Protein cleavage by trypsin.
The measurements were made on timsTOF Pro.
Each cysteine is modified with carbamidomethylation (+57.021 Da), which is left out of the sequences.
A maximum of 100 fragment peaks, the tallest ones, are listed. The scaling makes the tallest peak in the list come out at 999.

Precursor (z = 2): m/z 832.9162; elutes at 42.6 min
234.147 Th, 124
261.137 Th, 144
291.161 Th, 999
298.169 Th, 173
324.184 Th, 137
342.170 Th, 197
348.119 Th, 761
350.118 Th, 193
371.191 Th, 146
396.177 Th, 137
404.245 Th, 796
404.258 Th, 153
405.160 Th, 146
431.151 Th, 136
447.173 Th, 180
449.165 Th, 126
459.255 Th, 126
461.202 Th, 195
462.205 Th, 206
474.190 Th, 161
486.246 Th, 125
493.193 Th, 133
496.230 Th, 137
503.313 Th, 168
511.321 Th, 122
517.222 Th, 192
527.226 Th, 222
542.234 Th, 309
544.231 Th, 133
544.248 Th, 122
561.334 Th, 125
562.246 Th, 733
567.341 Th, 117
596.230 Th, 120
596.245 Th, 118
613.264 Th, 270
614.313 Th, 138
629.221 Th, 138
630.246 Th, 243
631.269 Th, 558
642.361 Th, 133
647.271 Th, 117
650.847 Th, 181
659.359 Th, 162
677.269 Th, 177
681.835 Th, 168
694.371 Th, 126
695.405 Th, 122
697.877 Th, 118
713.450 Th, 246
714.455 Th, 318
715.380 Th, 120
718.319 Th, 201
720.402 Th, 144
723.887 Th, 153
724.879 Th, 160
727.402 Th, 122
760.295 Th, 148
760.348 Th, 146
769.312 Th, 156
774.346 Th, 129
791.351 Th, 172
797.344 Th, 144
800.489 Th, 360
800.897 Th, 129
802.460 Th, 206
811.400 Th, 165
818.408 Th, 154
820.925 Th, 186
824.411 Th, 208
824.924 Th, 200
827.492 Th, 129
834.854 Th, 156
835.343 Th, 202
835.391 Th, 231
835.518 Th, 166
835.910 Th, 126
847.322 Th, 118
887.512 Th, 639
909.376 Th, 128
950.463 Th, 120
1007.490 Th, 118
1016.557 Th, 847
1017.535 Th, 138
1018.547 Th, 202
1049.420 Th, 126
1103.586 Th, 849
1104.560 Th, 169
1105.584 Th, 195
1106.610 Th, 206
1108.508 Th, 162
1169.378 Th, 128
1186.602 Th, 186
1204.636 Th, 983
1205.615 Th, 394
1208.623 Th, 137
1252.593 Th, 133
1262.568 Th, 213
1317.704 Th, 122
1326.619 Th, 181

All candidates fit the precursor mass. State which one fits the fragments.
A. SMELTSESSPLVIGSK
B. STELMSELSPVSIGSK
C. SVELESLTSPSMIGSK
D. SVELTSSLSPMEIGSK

A, sequence SMELTSESSPLVIGSK. For the b and y ions, the match counts are 16 for A, 7 for B, 3 for C and 3 for D.

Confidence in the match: very high
Peak annotations: 234.147: y2; 291.161: y3; 348.119: b3; 404.245: y4; 405.160: int. TSES; 461.202: b4; 503.313: y5; 544.248: b5-H2O; 562.246: b5; 567.341: int. PLVIGS; 631.269: b6-H2O; 650.847: y13-NH3(2+); 659.359: y13(2+); 713.450: y7; 715.380: y14-NH3(2+); 723.887: y14(2+); 800.489: y8; 824.411: parent-NH3(2+); 887.512: y9; 1016.557: y10; 1049.420: b10; 1103.586: y11; 1186.602: y12-H2O; 1204.636: y12; 1317.704: y13